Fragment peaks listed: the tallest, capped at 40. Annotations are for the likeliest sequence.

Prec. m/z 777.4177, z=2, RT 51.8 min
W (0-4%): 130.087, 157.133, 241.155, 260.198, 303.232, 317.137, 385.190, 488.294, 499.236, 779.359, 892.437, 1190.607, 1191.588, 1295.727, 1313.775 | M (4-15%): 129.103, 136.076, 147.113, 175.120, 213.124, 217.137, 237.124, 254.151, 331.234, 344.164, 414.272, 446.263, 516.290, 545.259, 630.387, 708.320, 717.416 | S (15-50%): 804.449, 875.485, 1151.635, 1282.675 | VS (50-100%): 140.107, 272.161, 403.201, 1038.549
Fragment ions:
147.113  y1
260.198  y2
331.234  y3
446.263  y4
630.387  y5
717.416  y6
804.449  y7
875.485  y8
1038.549  y9
1151.635  y10
1282.675  y11
272.161  b2
403.201  b3
516.290  b4
129.103  y1-H2O
130.087  y1-NH3
254.151  b2-H2O
385.190  b3-H2O
488.294  a4
136.076  imm Y
Rank 1: SK(prop)MIYASSK(prop)DAIK
Confidence: 90%
Formula: C69H116N16O22S
Precursor error: +2.4 ppm
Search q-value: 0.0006
Observed mass: 1552.821 Da

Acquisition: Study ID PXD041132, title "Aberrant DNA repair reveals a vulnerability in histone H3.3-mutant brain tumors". Derived from Homo sapiens. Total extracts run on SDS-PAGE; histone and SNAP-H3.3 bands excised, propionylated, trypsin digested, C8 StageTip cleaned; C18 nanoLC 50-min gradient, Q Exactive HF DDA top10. Digestion protease: trypsin. Instrument: Q Exactive HF; fragmentation: HCD.